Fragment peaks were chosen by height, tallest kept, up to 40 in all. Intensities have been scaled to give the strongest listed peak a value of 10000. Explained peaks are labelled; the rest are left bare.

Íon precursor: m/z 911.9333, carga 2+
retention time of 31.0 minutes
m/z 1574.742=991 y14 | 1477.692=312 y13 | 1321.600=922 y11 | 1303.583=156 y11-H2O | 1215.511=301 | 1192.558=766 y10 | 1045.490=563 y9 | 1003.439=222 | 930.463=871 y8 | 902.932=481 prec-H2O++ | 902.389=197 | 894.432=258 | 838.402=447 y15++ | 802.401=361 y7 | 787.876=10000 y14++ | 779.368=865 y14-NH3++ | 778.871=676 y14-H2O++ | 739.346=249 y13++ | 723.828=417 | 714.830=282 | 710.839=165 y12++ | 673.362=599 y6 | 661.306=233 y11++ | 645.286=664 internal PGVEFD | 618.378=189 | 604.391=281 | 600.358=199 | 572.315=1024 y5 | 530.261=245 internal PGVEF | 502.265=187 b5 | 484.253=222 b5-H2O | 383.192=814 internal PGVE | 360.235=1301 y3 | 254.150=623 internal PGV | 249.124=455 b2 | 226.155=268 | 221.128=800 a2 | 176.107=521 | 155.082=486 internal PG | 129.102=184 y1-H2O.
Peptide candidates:
#1 FTPGVEFDQETPDGRK (high, 99%)
PTMs: none; Chemical formula: C80H119N21O28; Mass error: -0.7 ppm; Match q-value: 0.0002; Species: Psylliodes chrysocephalus; Stretches of unproven order: P12-D13, G14-K16

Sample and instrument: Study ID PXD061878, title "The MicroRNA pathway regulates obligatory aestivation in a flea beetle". The specimen is from Psylliodes chrysocephalus. The sample: material: whole body, adult females (pool of 4). The digesting enzyme was trypsin. Fragment spectra were generated by HCD and measured on Q Exactive.